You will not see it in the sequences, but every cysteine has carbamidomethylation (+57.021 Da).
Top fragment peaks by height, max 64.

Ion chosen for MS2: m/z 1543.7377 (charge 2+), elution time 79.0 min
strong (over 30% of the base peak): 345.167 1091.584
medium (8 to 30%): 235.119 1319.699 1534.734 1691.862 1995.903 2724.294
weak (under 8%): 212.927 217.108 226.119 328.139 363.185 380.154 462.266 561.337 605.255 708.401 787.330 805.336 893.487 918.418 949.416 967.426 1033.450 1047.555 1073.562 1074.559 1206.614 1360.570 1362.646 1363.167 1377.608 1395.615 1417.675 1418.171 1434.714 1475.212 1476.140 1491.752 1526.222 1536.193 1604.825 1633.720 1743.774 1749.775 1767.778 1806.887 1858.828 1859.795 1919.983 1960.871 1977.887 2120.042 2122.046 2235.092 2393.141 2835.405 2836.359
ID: HPQPSFGTDAEIDSLGDLDPTGQFVVSTR
Confidence in the match: very strong, 99%
Modifications: none
Chemical formula: C134H204N36O48
Calculated mass: 3085.4629 Da
Mass error: -0.7 ppm
Intensity explained: 86%
Source protein: Arginine kinase (DPMN_045310, A0A9D4I1A3)
Residues: 149-177
Organism: Dreissena polymorpha
Measured neutral mass: 3085.461 Da
Stretches of unproven order: P4-F6, G7-T8, A10-E11, P20-T21, G22-Q23, S27-R29
Assignments: 462.266 y4+, 561.337 y5+ +V, 708.401 y6+ +F, 893.487 y8+ +GQ, 1091.584 y10+ +PT, 1206.614 y11+ +D, 1319.699 y12+ +L, 1434.714 y13+ +D, 1491.752 y14+ +G, 1604.825 y15+ +L, 1691.862 y16+ +S, 1806.887 y17+ +D, 1919.983 y18+ +I, 2120.042 y20+ +AE, 2235.092 y21+ +D, 2393.141 y23+ +GT, 1475.212 y28++, 235.119 b2+ +HP, 363.185 b3+ +Q, 967.426 b9+, 1395.615 b13+, 1767.778 b17+, 1995.903 b19+ +LD, 2724.294 b26+, 1362.646 b26++, 1073.562 y10-H2O+, 1074.559 y10-NH3+, 1417.675 y13-NH3+, 1418.171 y27-NH3++, 217.108 b2-H2O+, 345.167 b3-H2O+, 949.416 b9-H2O+, 1377.608 b13-H2O+, 1749.775 b17-H2O+, 1977.887 b19-H2O+, 1534.734 precursor-H2O++, 226.119 PQ internal, 605.255 PSFGTD internal

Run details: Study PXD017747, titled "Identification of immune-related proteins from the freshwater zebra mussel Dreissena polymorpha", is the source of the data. This sample is of Dreissena polymorpha origin. Digestion of the proteins employed trypsin. Tandem mass spectra were obtained on Q Exactive HF.